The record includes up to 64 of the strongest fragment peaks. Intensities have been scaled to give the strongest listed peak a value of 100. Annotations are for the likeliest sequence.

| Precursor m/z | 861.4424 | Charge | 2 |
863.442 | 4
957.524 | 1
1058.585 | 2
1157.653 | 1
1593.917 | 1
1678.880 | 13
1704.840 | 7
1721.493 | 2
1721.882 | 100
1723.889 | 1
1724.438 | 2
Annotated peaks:
ion	m/z
y9+	957.524
y10+	1058.585
y11+	1157.653
precursor+	1721.882
First choice: [Carbamyl]-MFKDVTGHAIGAYIR
Match confidence: very low, 30%
Could also be: MFK[Carbamyl]DVTGHAIGAYIR, very low, 5%; something unlisted, medium, 65%

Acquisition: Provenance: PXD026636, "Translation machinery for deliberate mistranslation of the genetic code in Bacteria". Taxonomy: Escherichia coli. Cleaved with trypsin. Tandem mass spectra were obtained on timsTOF Pro.